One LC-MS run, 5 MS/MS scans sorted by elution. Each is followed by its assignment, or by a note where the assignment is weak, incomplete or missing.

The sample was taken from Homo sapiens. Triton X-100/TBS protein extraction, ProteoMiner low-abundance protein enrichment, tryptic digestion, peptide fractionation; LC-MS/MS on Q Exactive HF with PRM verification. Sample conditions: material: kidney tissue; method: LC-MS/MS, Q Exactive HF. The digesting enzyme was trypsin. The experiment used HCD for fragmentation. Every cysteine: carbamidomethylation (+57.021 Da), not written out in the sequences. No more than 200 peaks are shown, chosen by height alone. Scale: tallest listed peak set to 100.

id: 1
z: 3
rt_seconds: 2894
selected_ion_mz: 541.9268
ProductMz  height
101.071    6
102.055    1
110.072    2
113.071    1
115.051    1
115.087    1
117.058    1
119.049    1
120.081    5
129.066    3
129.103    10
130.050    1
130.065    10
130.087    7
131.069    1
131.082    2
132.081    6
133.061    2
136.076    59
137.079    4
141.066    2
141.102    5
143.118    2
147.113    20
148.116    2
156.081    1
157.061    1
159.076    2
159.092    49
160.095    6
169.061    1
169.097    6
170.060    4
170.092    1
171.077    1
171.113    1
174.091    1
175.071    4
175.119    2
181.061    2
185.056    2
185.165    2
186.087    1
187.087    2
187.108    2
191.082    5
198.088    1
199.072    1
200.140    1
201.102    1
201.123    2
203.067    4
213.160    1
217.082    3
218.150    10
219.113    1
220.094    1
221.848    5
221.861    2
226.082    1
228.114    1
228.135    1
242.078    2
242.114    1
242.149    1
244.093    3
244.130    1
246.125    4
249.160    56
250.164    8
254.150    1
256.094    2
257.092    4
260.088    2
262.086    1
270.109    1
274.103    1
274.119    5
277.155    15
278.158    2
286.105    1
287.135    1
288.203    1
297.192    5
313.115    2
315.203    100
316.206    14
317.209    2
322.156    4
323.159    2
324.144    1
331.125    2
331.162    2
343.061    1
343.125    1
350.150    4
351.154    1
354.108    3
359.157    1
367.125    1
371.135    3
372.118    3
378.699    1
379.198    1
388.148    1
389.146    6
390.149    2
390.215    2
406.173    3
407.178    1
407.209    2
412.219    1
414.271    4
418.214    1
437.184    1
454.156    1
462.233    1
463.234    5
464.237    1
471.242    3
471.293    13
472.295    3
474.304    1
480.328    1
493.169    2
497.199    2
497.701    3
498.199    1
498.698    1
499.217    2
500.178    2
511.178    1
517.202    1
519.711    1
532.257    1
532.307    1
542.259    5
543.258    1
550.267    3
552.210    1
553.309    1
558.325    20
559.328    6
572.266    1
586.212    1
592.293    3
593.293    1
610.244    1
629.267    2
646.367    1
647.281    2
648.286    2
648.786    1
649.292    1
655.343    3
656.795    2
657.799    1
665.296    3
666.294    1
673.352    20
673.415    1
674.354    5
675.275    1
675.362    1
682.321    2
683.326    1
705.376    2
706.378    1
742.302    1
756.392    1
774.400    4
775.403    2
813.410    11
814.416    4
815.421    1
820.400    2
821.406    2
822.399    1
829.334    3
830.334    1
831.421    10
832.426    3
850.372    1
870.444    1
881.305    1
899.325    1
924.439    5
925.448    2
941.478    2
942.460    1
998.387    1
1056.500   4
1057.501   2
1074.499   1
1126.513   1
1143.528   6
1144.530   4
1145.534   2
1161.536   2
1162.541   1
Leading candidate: LYWSDQGTDSGVPAK (99%)
Mods: none
Elemental formula: C72H106N18O25
Monoisotopic mass: 1622.7577 Da
Cleavages seen: 13 of 14
Protein: Low-density lipoprotein receptor-related protein 2 (LRP2, P98164)
Residues: 1885-1899
Protein's organism: Homo sapiens
Labelled peaks:
y1	147.113
y2	218.150
y3	315.203
y4	414.271
y5	471.293
y6	558.325
y7	673.352
y8	774.400
y9	831.421
y11	1074.499
y12	1161.536
b2	277.155
b3	463.234
b4	550.267
b5	665.296
b7	850.372
y1-H2O	129.103
y1-NH3	130.087
y2-H2O	200.140
y2-NH3	201.123
y3-H2O	297.192
y7-H2O	655.343
y8-H2O	756.392
y8-H2O 2+	378.699
y9-H2O	813.410
y9-H2O 2+	407.209
y10-H2O	941.478
y10-NH3	942.460
y10-H2O 2+	471.242
y11-H2O	1056.500
y12-H2O	1143.528
y12-H2O 2+	572.266
b4-H2O	532.257
b5-H2O	647.281
a2	249.160
internal GT-CO	131.082
internal GT-H2O	141.066
internal PA-CO	141.102
internal GT	159.076
internal PA	169.097
internal SD-CO	175.071
internal SD-H2O	185.056
internal QG	186.087
internal TD-H2O	199.072
internal SD	203.067
internal TD	217.082
internal DSG-H2O	242.078
internal DQ	244.093
internal SGV	244.130
internal WS-CO	246.125
internal GVP	254.150
internal GTD-H2O	256.094
internal DSG	260.088
internal GTD	274.103
internal WS	274.119
internal QGT	287.135
internal SDQ-H2O	313.115
internal YW-CO	322.156
internal SDQ	331.125
internal YW	350.150
internal DSGV	359.157
internal WSD-H2O	371.135
internal SDQG	388.148
internal WSD	389.146
internal YWS	437.184
internal WSDQ	517.202
internal YWSD	552.210
imm(Q)	101.071
imm(Y)	136.076
imm(W)	159.092
imm(Y) isotope	137.079
y1 isotope	148.116
imm(W) isotope	160.095
a2 isotope	250.164
b2 isotope	278.158
y3 isotope	316.206
y3 2nd isotope	317.209
internal YW-CO isotope	323.159
internal YW isotope	351.154
y8-H2O 2+ isotope	379.198
internal WSD isotope	390.149
b3 isotope	464.237
y5 isotope	472.295
y6 isotope	559.328
b5 isotope	666.294
y7 isotope	674.354
y7 2nd isotope	675.362
y8 isotope	775.403
y9-H2O isotope	814.416
y9-H2O 2nd isotope	815.421
y9 isotope	832.426
y11-H2O isotope	1057.501
y12-H2O isotope	1144.530
y12-H2O 2nd isotope	1145.534
y12 isotope	1162.541

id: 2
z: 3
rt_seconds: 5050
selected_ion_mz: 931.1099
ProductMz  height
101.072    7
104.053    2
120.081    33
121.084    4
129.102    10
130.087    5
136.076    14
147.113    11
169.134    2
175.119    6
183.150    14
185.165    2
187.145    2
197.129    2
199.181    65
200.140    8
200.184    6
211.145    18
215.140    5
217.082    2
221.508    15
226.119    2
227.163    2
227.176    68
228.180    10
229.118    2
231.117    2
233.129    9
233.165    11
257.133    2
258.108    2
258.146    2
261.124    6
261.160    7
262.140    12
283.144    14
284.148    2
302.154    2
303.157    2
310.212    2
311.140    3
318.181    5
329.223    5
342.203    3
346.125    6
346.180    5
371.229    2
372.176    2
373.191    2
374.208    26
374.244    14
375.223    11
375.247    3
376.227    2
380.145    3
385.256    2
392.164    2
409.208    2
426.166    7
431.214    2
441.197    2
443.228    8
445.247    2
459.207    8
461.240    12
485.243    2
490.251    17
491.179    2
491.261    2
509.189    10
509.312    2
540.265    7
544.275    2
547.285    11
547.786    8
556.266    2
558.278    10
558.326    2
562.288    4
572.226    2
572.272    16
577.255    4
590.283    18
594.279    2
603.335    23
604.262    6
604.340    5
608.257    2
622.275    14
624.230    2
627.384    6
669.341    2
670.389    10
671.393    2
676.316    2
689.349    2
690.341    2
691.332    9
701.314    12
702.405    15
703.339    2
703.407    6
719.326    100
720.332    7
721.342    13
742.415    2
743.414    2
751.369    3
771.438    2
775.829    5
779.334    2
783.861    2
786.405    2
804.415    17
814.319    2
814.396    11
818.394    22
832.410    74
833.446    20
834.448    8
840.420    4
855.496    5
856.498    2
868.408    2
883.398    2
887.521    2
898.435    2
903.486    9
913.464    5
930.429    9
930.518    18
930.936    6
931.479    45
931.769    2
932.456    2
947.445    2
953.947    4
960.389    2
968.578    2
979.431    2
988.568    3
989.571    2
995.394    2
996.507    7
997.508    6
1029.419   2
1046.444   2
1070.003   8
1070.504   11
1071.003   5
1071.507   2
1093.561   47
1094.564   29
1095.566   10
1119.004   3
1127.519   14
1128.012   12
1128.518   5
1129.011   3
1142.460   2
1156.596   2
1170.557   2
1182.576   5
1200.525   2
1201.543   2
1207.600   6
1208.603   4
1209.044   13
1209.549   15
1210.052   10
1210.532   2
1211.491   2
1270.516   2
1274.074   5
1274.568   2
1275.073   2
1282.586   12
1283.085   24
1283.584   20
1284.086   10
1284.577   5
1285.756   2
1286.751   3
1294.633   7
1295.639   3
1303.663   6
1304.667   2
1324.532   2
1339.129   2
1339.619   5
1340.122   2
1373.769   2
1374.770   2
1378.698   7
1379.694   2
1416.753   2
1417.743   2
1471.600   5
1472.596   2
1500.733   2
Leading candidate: ILFYDSEQDKEQSNPYMVLDIDK via the M+1 peak (90%)
Mods: none
Elemental formula: C124H188N28O43S
Monoisotopic mass: 2789.3106 Da
Cleavages seen: 18 of 22
Protein: Rho-associated protein kinase 2 (ROCK2, O75116)
Residues: 1182-1204
Protein's organism: Homo sapiens
Labelled peaks:
y1	147.113
y2	262.140
y3	375.223
y4	490.251
y5	603.335
y6	702.405
y7	833.446
y8	996.507
y9	1093.561
y9 2+	547.285
y10	1207.600
y11	1294.633
y14 2+	840.420
y18 2+	1070.003
y19 2+	1127.519
y20 2+	1209.044
y21 2+	1282.586
y22 2+	1339.129
b2	227.176
b3	374.244
b7	868.408
y1-H2O	129.102
y1-NH3	130.087
y12-NH3 2+	703.339
y19-NH3 2+	1119.004
y20-NH3 2+	1200.525
y21-NH3 2+	1274.074
b13-NH3 2+	783.861
a2	199.181
internal LDI	342.203
internal PYM	392.164
internal FYD	426.166
imm(Q)	101.072
imm(M)	104.053
imm(F)	120.081
imm(Y)	136.076
imm(F) isotope	121.084
a2 isotope	200.184
b2 isotope	228.180
b3 isotope	375.247
y3 isotope	376.227
y9 2+ isotope	547.786
y5 isotope	604.340
y6 isotope	703.407
y7 isotope	834.448
y8 isotope	997.508
y18 2+ isotope	1070.504
y18 2+ 2nd isotope	1071.003
y18 2+ 3rd isotope	1071.507
y9 isotope	1094.564
y9 2nd isotope	1095.566
y19 2+ isotope	1128.012
y19 2+ 2nd isotope	1128.518
y19 2+ 3rd isotope	1129.011
y10 isotope	1208.603
y20 2+ isotope	1209.549
y20 2+ 2nd isotope	1210.052
y21-NH3 2+ isotope	1274.568
y21-NH3 2+ 2nd isotope	1275.073
y21 2+ isotope	1283.085
y21 2+ 2nd isotope	1283.584
y21 2+ 3rd isotope	1284.086
y11 isotope	1295.639

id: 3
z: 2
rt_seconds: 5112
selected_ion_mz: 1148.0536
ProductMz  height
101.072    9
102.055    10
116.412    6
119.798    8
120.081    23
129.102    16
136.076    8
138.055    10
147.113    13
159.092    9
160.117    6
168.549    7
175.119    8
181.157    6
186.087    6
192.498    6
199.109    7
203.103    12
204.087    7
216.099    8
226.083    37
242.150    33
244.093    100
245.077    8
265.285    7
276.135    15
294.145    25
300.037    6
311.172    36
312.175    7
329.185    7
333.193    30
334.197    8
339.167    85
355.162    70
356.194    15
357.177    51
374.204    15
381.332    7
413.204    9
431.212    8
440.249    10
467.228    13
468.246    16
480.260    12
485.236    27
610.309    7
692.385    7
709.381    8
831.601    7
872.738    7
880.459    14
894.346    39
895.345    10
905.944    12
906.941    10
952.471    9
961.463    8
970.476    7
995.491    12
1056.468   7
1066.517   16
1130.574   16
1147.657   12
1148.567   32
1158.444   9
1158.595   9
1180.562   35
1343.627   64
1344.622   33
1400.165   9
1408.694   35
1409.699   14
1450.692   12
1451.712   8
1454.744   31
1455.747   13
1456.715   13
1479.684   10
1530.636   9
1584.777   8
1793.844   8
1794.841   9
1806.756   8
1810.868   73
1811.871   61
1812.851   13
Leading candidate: ENLQPEQIYNADETGLFWK (99%)
Mods: none
Elemental formula: C104H151N25O34
Monoisotopic mass: 2294.0855 Da
Cleavages seen: 13 of 18
Protein: Jerky protein homolog-like (JRKL, Q9Y4A0)
Residues: 166-184
Protein's organism: Homo sapiens
Labelled peaks:
y1	147.113
y2	333.193
y3	480.260
y7	880.459
y8	995.491
y9	1066.517
y10	1180.562
y11	1343.627
y12	1456.715
y13	1584.777
y15	1810.868
y15 2+	905.944
b2	244.093
b3	357.177
b4	485.236
b8	952.471
y1-H2O	129.102
y15-NH3	1793.844
y16-NH3 2+	961.463
b2-H2O	226.083
b3-H2O	339.167
b4-H2O	467.228
a1	102.055
a2	216.099
a3	329.185
internal NA	186.087
internal LQ	242.150
internal DE	245.077
internal QPE	355.162
internal NLQ	356.194
internal LQPE	468.246
imm(Q)	101.072
imm(F)	120.081
imm(Y)	136.076
imm(W)	159.092
y2 isotope	334.197
y11 isotope	1344.622
y15-NH3 isotope	1794.841
y15 isotope	1811.871

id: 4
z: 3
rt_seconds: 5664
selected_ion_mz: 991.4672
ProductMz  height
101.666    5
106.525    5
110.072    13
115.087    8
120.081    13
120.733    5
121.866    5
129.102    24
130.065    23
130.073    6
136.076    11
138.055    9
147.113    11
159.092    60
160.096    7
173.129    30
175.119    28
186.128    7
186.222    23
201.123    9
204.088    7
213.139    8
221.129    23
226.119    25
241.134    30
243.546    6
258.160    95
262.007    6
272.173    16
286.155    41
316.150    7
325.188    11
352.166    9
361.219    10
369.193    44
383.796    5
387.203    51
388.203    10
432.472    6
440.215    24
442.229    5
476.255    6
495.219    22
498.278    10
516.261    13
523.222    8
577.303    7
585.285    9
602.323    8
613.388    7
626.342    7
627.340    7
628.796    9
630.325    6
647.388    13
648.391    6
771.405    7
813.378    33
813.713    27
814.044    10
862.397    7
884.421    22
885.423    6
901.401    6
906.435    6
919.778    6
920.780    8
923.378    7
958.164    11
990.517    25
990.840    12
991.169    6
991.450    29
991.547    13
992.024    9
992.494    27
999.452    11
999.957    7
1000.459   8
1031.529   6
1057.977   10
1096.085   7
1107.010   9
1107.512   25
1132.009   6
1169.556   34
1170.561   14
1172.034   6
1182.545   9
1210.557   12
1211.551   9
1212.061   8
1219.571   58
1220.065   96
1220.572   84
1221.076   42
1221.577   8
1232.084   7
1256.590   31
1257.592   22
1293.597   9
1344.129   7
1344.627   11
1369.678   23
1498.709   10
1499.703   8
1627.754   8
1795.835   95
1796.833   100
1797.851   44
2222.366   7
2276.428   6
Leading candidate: WVTFPQVDGQWEELSGLDEEQHSVR via the M+1 peak (80%); else WVTFPQVDGQ[Deamidated]WEELSGLDEEQHSVR (5%)
Protein: Ephrin type-B receptor 4 (EPHB4, P54760)
Residues: 32-56
Protein's organism: Homo sapiens
Labelled peaks (first sequence):
y1	175.119
y3	361.219
y4	498.278
y5	626.342
y7	884.421
y8	999.452
y10	1169.556
y10 2+	585.285
y11	1256.590
y11 2+	628.796
y12	1369.678
y13	1498.709
y14	1627.754
y19 2+	1107.010
y21 2+	1219.571
y22 3+	862.397
b2	286.155
b3	387.203
y4-NH3 2+	241.134
y15-H2O	1795.835
y21-H2O 2+	1210.557
b3-H2O	369.193
b4-H2O	516.261
a2	258.160
internal VT-CO	173.129
internal VT	201.123
internal PQ	226.119
internal PQV	325.188
internal PQVD	440.215
imm(H)	110.072
imm(F)	120.081
imm(W)	159.092
imm(W) isotope	160.096
b3 isotope	388.203
y5 isotope	627.340
y7 isotope	885.423
y8 isotope	1000.459
y19 2+ isotope	1107.512
y10 isotope	1170.561
y21 2+ isotope	1220.065
y21 2+ 2nd isotope	1220.572
y21 2+ 3rd isotope	1221.076
y11 isotope	1257.592
y13 isotope	1499.703
y15-H2O isotope	1796.833
y15-H2O 2nd isotope	1797.851

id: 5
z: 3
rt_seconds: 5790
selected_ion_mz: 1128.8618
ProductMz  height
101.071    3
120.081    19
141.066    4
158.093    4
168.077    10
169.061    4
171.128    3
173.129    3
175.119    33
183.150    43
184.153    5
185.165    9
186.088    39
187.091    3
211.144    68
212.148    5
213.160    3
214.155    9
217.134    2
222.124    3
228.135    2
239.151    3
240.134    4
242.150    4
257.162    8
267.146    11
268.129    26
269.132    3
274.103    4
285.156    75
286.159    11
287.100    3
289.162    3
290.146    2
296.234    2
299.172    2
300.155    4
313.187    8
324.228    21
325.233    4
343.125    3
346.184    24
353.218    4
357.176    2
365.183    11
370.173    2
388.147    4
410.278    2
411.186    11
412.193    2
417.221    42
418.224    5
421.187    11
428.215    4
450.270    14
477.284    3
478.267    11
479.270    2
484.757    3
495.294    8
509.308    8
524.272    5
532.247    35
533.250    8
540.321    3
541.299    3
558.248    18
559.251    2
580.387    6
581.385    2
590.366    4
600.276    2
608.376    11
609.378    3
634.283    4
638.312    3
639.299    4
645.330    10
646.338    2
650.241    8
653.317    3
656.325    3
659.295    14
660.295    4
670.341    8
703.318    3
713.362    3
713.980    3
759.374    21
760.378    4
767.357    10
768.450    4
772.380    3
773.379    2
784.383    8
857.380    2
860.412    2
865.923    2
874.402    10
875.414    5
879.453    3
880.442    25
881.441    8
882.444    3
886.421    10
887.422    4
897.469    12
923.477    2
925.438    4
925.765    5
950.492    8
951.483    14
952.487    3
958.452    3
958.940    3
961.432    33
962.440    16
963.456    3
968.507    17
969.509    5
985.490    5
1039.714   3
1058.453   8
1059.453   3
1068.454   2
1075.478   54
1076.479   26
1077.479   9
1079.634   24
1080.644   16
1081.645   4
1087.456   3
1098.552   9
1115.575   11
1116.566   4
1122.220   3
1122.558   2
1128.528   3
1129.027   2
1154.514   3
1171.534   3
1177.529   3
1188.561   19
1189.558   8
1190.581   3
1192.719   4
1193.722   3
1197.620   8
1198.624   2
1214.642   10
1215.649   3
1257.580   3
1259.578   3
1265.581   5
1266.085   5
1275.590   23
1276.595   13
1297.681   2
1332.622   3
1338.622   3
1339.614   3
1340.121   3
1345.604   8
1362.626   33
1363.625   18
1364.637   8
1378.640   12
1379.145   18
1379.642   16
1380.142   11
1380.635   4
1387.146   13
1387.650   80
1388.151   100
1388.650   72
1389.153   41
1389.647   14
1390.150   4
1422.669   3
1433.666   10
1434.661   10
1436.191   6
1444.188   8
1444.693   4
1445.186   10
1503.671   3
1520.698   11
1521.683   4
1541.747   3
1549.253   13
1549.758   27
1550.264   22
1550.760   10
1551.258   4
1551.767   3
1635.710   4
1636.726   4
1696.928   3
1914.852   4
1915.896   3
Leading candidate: QLADLENLAFVTDGNFDSASSLNSDNLDAGNR via the M+1 peak (90%)
Mods: none
Elemental formula: C141H219N41O56
Monoisotopic mass: 3382.5549 Da
Cleavages seen: 26 of 31
Protein: tRNA (guanine(27)-N(2))-dimethyltransferase (TRMT1L, Q7Z2T5)
Residues: 87-118
Protein's organism: Homo sapiens
Labelled peaks:
y1	175.119
y2	289.162
y3	346.184
y4	417.221
y5	532.247
y6	645.330
y7	759.374
y8	874.402
y9	961.432
y10	1075.478
y11	1188.561
y12	1275.590
y13	1362.626
y14	1433.666
y15	1520.698
y16	1635.710
b2	242.150
b3	313.187
b4	428.215
b5	541.299
b6	670.341
b7	784.383
b8	897.469
b9	968.507
b10	1115.575
b11	1214.642
y1-NH3	158.093
y8-NH3	857.380
y10-NH3	1058.453
y11-NH3	1171.534
y12-H2O	1257.580
y13-NH3	1345.604
y15-NH3	1503.671
b4-NH3	411.186
b5-NH3	524.272
b6-NH3	653.317
b7-NH3	767.357
b8-H2O	879.453
b8-NH3	880.442
b9-H2O	950.492
b9-NH3	951.483
b10-NH3	1098.552
b11-NH3	1197.620
b12-H2O	1297.681
a1	101.071
a2	214.155
precursor 3+	1128.528
internal NL	228.135
internal TDG	274.103
internal DGN	287.100
internal NLA	299.172
internal LAD	300.155
internal LEN	357.176
internal TDGN	388.147
imm(F)	120.081
b4-NH3 isotope	412.193
y4 isotope	418.224
y5 isotope	533.250
y6 isotope	646.338
y7 isotope	760.378
b8-NH3 isotope	881.441
b8-NH3 2nd isotope	882.444
b9-NH3 isotope	952.487
y9 isotope	962.440
b9 isotope	969.509
y10-NH3 isotope	1059.453
y10 isotope	1076.479
y10 2nd isotope	1077.479
y11 isotope	1189.558
b11-NH3 isotope	1198.624
b11 isotope	1215.649
y12 isotope	1276.595
y13 isotope	1363.625
y13 2nd isotope	1364.637
y14 isotope	1434.661
y16 isotope	1636.726